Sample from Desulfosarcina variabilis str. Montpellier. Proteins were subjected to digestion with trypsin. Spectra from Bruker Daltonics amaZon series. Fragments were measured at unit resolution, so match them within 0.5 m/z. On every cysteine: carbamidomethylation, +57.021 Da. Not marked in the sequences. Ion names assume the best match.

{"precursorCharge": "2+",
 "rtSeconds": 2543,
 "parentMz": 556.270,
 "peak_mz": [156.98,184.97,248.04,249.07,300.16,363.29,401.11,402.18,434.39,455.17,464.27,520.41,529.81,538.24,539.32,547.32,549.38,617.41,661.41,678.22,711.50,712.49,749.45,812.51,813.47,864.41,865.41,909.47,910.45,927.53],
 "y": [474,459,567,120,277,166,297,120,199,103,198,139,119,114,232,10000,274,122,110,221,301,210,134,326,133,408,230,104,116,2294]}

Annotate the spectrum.
547.32 → p-H2O^2+
927.53 → y8
248.04 → y2
184.97 → b2
864.41 → b8
812.51 → y7
711.50 → y6
401.11 → b4
300.16 → b3
865.41 → b8 isotope
678.22 → b6
363.29 → y3
749.45 → b7
813.47 → y7 isotope

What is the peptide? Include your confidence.
ALDTYNADTK
Match confidence: 0.99

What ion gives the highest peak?
m/z 547.32, ion p-H2O^2+, the whole peptide after loss of water.

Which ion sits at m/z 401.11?
m/z 401.11 is identified as b4, representing the first 4 residues (ALDT), charge 1+.

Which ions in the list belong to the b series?
b2, b3, b4, b6, b7 and b8.

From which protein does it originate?
CO-methylating acetyl-CoA synthase (DSCO28_59730, A0A5K7ZYQ9, Desulfosarcina ovata), residues 27 to 36.